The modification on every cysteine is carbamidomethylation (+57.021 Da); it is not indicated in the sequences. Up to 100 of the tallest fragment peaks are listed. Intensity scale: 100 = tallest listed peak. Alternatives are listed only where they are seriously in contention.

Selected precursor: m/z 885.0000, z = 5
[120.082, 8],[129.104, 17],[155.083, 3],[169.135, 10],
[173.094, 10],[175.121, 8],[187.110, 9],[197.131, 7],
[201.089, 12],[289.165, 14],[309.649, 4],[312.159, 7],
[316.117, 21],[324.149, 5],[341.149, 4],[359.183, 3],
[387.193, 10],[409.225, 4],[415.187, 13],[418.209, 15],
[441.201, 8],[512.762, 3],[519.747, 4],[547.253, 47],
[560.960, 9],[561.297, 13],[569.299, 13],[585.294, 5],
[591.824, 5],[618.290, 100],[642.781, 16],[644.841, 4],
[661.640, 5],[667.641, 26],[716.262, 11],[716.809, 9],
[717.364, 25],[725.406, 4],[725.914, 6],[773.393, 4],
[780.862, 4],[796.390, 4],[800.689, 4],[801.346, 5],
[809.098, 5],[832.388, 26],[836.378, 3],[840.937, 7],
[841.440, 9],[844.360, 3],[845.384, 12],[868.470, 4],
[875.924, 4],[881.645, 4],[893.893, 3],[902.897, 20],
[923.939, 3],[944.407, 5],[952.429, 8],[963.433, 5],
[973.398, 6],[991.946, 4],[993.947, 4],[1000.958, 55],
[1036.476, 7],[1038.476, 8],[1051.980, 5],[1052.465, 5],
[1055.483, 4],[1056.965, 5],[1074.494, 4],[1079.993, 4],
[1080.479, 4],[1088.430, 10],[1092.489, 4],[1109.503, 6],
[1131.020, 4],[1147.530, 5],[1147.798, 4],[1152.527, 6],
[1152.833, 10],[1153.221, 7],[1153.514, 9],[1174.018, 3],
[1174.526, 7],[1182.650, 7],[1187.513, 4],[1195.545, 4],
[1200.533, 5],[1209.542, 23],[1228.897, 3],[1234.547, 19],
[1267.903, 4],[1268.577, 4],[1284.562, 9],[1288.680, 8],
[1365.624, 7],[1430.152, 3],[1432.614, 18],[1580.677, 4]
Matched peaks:
mz,ion
120.082,Imm-F
155.083,int. PG
169.135,int. PV-CO
173.094,int. AE-CO
175.121,y1
197.131,int. PV
201.089,int. AE
289.165,y2
309.649,y5^2+
312.159,int. PVD
316.117,int. AED
341.149,int. PGGE
359.183,y6^2+
415.187,int. AEDV
418.209,y3
441.201,int. PVDE
547.253,y4
569.299,int. PVDEK
585.294,b16^3+
618.290,y5
667.641,y18^3+
716.809,y13^2+
717.364,y6
780.862,y14^2+
832.388,y7
836.378,y15-H2O^2+
845.384,y15^2+
893.893,y16-H2O^2+
902.897,y16^2+
952.429,y17^2+
963.433,y8
991.946,y18-H2O^2+
1000.958,y18^2+
1036.476,y19^2+
1079.993,y20^2+
1268.577,b35^3+
1432.614,y13
Rank 1: [Acetyl]-SEVIAEGKAEDVKPEECAMFSAPVDEKPGGEEMDVAEENR
Certainty: fairly confident
Molecular formula: C184H290N48O72S3
Error: -0.7 ppm
Cleavages seen: 17 of 39
Protein's organism: Homo sapiens
Neutral mass: 4419.964 Da
Stretches of unproven order: S1-E16, C17-F20, P28-E32

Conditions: This sample is of Homo sapiens origin. Spectra were acquired by HCD fragmentation.